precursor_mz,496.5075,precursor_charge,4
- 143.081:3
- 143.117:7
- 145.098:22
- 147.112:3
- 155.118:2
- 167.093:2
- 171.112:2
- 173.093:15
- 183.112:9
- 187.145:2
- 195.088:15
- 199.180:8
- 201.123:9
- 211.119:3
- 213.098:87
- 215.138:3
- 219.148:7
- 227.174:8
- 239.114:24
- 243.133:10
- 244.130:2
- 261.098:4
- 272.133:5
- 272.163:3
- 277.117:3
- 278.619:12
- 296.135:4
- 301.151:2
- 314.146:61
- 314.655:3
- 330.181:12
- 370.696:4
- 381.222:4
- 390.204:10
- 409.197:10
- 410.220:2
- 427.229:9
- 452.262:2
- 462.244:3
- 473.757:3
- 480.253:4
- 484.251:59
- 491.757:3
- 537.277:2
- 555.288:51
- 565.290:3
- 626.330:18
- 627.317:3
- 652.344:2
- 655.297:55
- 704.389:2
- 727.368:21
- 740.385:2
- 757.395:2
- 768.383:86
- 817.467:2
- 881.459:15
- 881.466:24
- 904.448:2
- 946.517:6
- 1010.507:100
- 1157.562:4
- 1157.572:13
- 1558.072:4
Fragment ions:
ion	m/z
b8	1010.507
y2	213.098
b6	768.383
y3	314.146
y5	484.251
b5	655.297
y6	555.288
internal TH	239.114
b7	881.466
internal TA-CO	145.098
y8	727.368
y7	626.330
internal TA	173.093
y2-H2O	195.088
b9	1157.572
b4++	278.619
internal LE	243.133
internal LEF	390.204
b3	409.197
internal VT-H2O	183.112
internal VT	201.123
y4	427.229
internal LL-CO	199.180
internal LL	227.174
internal GI-CO	143.117
b2	272.133
y3-H2O	296.135
internal TH-CO	211.119
internal IT	215.138
internal AA	143.081
internal EF	277.117
y6-H2O	537.277
internal GI	171.112
internal IT-CO	187.145
internal TAAG	301.151
internal TAA	244.130
b7-CH4SO	817.467
a6	740.385
Putative IDs:
1) RDHM[+15.9949]VLLEFVTAAGITHG: 0.99
Mods: oxidation on M4
Chemical formula: C87H139N25O26S
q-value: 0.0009
From protein: Green fluorescent protein (GFP, P42212)
Protein positions: 215-232
Species: Aequorea victoria
Cleavage: one end was not made by the enzyme
Stretches of unproven order: R1-D2, H17-G18

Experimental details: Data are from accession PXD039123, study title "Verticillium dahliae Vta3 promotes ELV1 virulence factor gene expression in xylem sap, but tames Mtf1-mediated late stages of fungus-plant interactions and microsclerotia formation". The sample was prepared from Verticillium dahliae JR2. The sample: strain: JR2; material: mycelium; medium: potato dextrose medium; time: 5 days growth; extract: GFP-Trap pull-down eluate. The sample was digested using trypsin. Data acquired on Q Exactive HF. The peak lists were processed by MaxQuant, which moves fragments of known charge to their 1+ m/z.